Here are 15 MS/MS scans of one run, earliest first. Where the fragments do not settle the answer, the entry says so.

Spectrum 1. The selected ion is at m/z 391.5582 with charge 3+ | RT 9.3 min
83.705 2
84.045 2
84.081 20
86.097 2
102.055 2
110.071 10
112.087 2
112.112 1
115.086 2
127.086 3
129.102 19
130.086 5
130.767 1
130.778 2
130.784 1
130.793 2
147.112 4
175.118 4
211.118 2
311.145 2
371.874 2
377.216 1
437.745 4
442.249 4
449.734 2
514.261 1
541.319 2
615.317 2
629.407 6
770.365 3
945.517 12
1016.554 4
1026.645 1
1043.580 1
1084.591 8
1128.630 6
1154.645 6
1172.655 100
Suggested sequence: ARAAGSTVRQR - 0.90
Mods: none
Precursor mass error: -0.5 ppm
Bond coverage: 4 of 10
Protein match: Protein transport protein Sec61 subunit beta (SEC61B, P60468)
What each peak is:
parent 1172.655
y9 945.517
y10-NH3 1084.591
y1 175.118
y8 2+ 437.745
y3-NH3 442.249
b2-NH3 211.118
b7 615.317
imm(Q-NH3) 84.045
y4-NH3 541.319
imm(R-NH3) 112.087

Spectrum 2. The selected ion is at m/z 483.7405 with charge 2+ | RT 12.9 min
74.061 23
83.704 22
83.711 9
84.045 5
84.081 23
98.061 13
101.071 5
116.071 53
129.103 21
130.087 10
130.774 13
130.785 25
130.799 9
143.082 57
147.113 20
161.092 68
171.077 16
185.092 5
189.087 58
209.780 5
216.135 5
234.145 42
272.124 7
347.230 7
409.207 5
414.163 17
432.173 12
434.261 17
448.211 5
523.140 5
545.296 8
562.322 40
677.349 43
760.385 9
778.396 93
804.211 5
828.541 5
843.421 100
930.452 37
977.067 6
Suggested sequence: no peptide assigned

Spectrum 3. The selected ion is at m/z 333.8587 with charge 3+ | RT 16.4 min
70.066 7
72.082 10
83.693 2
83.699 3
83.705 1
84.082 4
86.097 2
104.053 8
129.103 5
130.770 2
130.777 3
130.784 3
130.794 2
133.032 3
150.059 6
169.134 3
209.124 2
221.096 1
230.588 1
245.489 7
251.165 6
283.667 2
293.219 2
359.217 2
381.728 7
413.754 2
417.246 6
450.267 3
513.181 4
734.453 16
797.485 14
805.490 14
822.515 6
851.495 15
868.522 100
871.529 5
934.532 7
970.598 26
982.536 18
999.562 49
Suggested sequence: unassigned

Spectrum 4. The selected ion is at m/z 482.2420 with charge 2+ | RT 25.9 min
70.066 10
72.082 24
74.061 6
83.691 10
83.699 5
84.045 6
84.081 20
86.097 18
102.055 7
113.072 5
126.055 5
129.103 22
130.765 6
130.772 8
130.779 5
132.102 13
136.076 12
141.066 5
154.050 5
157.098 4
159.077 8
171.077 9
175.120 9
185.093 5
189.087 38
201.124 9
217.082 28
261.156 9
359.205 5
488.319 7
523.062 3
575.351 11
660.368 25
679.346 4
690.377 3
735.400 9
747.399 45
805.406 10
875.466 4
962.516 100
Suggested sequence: GTDDSTLVR - 0.95
Mods: none
Precursor mass error: +2.7 ppm
Bond coverage: 5 of 8
Protein match: Annexin A7 (ANXA7, P20073)
What each peak is:
imm(V) 72.082
imm(L/I) 86.097
y5 575.351
y7 805.406
y1 175.120
b2 159.077
y4 488.319
imm(T) 74.061
b2-H2O 141.066
y6 690.377

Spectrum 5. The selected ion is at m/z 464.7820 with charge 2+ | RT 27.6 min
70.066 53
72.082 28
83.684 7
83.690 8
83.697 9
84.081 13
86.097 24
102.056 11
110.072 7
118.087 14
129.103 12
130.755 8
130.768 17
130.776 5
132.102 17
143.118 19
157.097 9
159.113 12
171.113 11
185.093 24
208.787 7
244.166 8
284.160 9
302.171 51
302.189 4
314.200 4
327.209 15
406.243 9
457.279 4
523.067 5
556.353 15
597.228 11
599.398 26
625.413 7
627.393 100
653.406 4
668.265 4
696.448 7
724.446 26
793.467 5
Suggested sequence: no confident match

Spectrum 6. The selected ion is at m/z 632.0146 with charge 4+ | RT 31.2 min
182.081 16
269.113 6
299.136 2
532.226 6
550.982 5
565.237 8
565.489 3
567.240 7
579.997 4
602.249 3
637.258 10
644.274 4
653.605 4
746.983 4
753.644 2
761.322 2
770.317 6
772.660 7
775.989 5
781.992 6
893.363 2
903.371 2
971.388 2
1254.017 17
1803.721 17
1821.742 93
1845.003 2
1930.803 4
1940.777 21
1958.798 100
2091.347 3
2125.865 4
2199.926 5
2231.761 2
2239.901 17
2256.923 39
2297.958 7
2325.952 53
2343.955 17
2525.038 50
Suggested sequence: YSDRDGYGRDRDYSDHPSGGSY - 0.90
Mods: none
Precursor mass error: +0.7 ppm
Bond coverage: 5 of 21
Protein match: RNA-binding motif protein, X chromosome (RBMX, P38159)
What each peak is:
b16 1958.798
b15 1821.742
b21-H2O 2325.952
parent 2525.038
b20 2256.923
b16-H2O 1940.777
b21 2343.955
b20-NH3 2239.901
b15-H2O 1803.721
y1 182.081
b5 637.258
y6 567.240
b21 3+ 781.992
y2 269.113
b18-NH3 2125.865
b16 3+ 653.605
a16 1930.803
b16-NH3 2+ 971.388
internal PSGG 299.136

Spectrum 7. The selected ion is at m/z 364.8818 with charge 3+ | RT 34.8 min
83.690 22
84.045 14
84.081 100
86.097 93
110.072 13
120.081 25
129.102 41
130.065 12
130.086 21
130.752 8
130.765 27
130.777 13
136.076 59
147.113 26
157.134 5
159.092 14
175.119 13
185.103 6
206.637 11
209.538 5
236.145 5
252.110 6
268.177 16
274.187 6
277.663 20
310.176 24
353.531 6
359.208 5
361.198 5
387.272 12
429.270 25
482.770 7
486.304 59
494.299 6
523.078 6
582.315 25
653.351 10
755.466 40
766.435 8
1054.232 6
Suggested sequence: KRWQAIYK - 0.98
Mods: none
Precursor mass error: -0.4 ppm
Bond coverage: 5 of 7
Protein match: Calpain small subunit 1 (CAPNS1, P04632)
What each peak is:
imm(K-NH3) 84.081
imm(L/I) 86.097
imm(Y) 136.076
y1-H2O 129.102
y1 147.113
b4-NH3 582.315
y2 310.176
y1-NH3 130.086
b2-NH3 268.177
imm(Q-NH3) 84.045
imm(W) 159.092
b5-NH3 653.351
b6-NH3 766.435
y7 2+ 482.770
y4 494.299
parent-NH3 3+ 359.208
b3 2+ 236.145

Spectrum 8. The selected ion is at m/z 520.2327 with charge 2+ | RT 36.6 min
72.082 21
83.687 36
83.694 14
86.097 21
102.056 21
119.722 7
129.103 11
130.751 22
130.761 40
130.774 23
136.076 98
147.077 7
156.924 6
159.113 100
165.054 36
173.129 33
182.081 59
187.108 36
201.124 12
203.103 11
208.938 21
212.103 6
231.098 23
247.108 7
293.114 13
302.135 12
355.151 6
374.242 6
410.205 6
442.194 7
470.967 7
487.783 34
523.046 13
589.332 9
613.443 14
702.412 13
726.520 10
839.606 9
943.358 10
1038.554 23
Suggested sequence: no confident match

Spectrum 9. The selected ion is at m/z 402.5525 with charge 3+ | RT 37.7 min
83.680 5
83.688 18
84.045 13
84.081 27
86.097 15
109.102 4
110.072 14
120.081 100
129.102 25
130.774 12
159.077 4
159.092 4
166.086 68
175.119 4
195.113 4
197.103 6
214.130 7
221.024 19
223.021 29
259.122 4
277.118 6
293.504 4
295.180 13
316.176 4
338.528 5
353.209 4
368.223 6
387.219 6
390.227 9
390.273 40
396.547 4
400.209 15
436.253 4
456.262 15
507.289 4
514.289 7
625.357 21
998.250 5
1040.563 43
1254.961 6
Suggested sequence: GRWPKKSAEF - 0.95
Mods: none
Precursor mass error: +0.3 ppm
Bond coverage: 5 of 9
Protein match: Large ribosomal subunit protein uL22 (RPL17, P18621)
What each peak is:
imm(F) 120.081
y1 166.086
b9 1040.563
imm(K-NH3) 84.081
b5 625.357
b3 400.209
b8 2+ 456.262
imm(E-H2O) 84.045
b2 214.130
y2-H2O 277.118
b2-NH3 197.103
b6-H2O 2+ 368.223
imm(W) 159.092
internal SA 159.077
parent-H2O 3+ 396.547

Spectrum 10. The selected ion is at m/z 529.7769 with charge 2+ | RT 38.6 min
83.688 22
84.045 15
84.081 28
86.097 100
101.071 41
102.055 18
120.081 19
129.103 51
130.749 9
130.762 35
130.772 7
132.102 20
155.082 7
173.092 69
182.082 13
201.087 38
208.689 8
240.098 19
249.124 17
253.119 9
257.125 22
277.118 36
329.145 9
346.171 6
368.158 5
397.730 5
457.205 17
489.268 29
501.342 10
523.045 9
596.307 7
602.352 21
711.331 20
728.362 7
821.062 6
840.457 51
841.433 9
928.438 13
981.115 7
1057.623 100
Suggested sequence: AEQQIKDNL - 0.95
Mods: none
Precursor mass error: -1.1 ppm
Bond coverage: 5 of 8
Protein match: Nuclear receptor coactivator 4 (NCOA4, Q13772)
What each peak is:
imm(L/I) 86.097
a2 173.092
y7-H2O 840.457
imm(Q) 101.071
b2 201.087
y4 489.268
imm(K-NH3) 84.081
y5 602.352
y1 132.102
imm(E) 102.055
b4 457.205
imm(E-H2O) 84.045
b3 329.145

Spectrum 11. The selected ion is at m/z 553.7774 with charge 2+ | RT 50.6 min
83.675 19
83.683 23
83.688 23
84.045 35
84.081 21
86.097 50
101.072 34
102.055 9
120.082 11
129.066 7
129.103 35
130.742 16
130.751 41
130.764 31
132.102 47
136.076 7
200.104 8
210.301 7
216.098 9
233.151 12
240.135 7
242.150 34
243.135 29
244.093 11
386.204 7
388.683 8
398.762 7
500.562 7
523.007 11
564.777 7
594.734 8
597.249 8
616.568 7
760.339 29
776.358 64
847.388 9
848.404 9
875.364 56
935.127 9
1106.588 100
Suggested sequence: KEQFNEAQL - 0.85
Mods: none
Precursor mass error: -0.1 ppm
Bond coverage: 4 of 8
Protein match: Nuclear factor erythroid 2-related factor 2 (NFE2L2, Q16236)
What each peak is:
b6 776.358
imm(L/I) 86.097
y1 132.102
imm(E-H2O) 84.045
imm(Q) 101.072
y2-H2O 242.150
y2-NH3 243.135
imm(K-NH3) 84.081
imm(F) 120.082
b7 847.388
imm(E) 102.055
b6 2+ 388.683
b3 386.204
b2-H2O 240.135

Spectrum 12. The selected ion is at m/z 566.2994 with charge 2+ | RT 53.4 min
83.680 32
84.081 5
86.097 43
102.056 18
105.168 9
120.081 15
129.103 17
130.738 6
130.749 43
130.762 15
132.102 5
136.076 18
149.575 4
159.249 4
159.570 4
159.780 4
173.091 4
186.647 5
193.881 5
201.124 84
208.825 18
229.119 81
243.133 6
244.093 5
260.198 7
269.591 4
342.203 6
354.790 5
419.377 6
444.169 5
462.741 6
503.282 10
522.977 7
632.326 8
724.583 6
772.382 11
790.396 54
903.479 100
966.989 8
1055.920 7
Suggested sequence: VELSAENEKL - 0.95
Mods: none
Precursor mass error: +2.1 ppm
Bond coverage: 6 of 9
Protein match: CCAAT/enhancer-binding protein delta (CEBPD, P49716)
What each peak is:
y8 903.479
a2 201.124
b2 229.119
y7 790.396
imm(L/I) 86.097
imm(E) 102.056
y7-H2O 772.382
y4 503.282
y5 632.326
y2 260.198
internal EL 243.133
b3 342.203
internal EN 244.093
y1 132.102
imm(K-NH3) 84.081

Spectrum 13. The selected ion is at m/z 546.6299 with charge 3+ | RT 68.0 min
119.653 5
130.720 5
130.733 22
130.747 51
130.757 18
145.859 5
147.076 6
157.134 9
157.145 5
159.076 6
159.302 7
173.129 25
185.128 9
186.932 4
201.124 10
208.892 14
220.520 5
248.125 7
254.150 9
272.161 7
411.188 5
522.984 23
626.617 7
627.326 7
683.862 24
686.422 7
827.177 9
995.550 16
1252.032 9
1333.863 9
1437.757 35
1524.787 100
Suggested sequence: no confident match

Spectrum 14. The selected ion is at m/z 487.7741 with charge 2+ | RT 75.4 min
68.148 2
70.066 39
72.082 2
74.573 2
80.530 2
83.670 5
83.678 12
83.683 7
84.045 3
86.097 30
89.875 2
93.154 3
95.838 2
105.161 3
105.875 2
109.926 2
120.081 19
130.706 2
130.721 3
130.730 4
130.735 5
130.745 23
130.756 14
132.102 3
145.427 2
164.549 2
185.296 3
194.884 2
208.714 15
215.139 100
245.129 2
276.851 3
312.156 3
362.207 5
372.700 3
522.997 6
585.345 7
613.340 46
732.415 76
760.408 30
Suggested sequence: unassigned

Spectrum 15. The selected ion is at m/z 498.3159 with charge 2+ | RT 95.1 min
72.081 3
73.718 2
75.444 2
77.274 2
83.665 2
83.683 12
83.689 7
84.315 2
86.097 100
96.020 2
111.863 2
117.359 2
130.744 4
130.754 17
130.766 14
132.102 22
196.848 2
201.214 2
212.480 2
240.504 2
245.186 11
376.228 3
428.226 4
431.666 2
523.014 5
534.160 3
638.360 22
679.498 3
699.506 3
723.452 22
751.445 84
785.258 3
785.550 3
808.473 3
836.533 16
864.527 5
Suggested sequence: none found

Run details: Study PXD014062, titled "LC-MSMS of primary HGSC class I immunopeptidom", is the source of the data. Source species: Homo sapiens. The sample: material: ovarian tumor tissue; clinical group: high-grade serous ovarian carcinoma; extract: MHC class I immunoprecipitated peptides (W6/32). The workflow contained no protease digestion step. MS used: Q Exactive HF.